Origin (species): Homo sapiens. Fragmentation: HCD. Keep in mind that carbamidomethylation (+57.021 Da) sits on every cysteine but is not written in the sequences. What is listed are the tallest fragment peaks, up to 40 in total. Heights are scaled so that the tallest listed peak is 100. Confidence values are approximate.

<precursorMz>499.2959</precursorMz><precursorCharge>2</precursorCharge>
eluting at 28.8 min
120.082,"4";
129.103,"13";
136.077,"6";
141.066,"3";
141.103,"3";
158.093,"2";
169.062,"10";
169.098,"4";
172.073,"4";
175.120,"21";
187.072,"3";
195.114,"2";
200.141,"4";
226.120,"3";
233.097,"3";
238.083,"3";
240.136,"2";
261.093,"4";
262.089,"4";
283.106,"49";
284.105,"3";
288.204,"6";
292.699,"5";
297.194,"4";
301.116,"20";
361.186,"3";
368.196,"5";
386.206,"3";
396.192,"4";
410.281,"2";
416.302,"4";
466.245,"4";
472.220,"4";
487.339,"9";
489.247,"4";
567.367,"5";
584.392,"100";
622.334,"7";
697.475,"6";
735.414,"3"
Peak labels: 175.120 [y1], 288.204 [y2], 416.302 [y3], 487.339 [y4], 584.392 [y5], 292.699 [y5²⁺], 697.475 [y6], 187.072 [b2], 301.116 [b3], 158.093 [y1-NH3], 567.367 [y5-NH3], 169.062 [b2-H2O], 283.106 [b3-H2O], 396.192 [b4-H2O], 141.103 [PA-CO internal], 169.098 [PA internal], 172.073 [GN internal], 200.141 [AK internal], 297.194 [PAK internal], 410.281 [LPAK internal]
Best candidate: EGNLPAKLR (prob. 0.99)
Mass error: +5.6 ppm | Bond coverage: 7 of 8 | Source protein: G protein-activated inward rectifier potassium channel 1 (KCNJ3, P48549) | Species: Homo sapiens